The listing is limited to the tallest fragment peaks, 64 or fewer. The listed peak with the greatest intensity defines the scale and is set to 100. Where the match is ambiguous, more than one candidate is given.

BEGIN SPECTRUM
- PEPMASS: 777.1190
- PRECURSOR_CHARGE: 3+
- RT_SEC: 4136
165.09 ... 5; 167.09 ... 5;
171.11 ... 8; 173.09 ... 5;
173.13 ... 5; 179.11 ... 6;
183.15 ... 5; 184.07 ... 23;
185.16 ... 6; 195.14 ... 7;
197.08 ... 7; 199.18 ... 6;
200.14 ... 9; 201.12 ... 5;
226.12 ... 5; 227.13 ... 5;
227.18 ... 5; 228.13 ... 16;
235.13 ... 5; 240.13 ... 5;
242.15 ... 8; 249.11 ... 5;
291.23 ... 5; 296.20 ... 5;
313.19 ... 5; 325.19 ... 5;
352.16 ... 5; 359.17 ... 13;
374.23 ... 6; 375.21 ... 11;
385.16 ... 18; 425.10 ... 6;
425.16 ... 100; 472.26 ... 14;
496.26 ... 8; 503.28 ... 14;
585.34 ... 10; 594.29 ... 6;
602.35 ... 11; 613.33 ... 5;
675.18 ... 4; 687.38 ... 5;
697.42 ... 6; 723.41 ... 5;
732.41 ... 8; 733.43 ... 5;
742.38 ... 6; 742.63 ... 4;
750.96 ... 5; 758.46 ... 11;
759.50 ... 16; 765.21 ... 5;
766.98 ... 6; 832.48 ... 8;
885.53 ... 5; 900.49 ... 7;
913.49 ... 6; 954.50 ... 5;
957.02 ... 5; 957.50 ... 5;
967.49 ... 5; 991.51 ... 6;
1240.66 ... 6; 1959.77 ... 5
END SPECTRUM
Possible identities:
  (cam)-LGMLLFVC(cam)LVAVAAVIVKDQL	0.90
Modifications: carbamidomethylation on the N-terminus and carbamidomethylation on C8
Formula: C108H185N25O27S2
Monoisotopic mass: 2328.3313 Da
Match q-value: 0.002
Neutral mass: 2328.335 Da
Fragment annotation: 503.28 -> y_4 | 602.35 -> y_5 +V | 885.53 -> y_8 +AVI | 171.11 -> b_1 +(cam)-L | 228.13 -> b_2 +G | 359.17 -> b_3 +M | 472.26 -> b_4 +L | 585.34 -> b_5 +L | 732.41 -> b_6 +F | 991.51 -> b_8 +VC(cam) | 242.15 -> y_2-H2O | 697.42 -> y_6-H2O | 200.14 -> a_2 | 313.19 -> internal AVAA

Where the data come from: Peptides were generated by digestion with trypsin. Fragmentation mode: HCD.